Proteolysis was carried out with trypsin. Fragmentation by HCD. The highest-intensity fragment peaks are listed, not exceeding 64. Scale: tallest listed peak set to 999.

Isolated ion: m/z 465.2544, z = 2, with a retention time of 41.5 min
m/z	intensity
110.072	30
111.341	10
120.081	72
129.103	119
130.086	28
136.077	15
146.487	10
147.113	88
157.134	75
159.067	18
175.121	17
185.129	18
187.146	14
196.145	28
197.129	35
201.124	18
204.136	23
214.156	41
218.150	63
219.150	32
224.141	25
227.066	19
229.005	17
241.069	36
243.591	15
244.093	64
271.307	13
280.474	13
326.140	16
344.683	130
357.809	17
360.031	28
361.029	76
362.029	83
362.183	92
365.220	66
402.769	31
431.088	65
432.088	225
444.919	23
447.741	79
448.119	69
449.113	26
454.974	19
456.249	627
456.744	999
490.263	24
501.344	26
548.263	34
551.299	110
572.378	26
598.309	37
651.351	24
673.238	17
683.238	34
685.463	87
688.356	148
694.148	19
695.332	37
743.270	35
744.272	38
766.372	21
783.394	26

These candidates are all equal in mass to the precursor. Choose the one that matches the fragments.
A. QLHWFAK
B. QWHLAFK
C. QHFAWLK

A, namely QLHWFAK.

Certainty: 0.99
Peaks accounted for: y1 147.113 | y2 218.150 | y3 365.220 | y4 551.299 | y5 688.356 | y5(2+) 344.683 | b6 783.394 | y1-H2O 129.103 | y1-NH3 130.086 | y2-NH3 201.124 | b2-H2O 224.141 | b3-NH3 362.183 | b4-NH3 548.263 | b5-NH3 695.332 | b6-NH3 766.372 | a2 214.156 | parent-H2O(2+) 456.249 | parent-NH3(2+) 456.744 | immonium H 110.072 | immonium F 120.081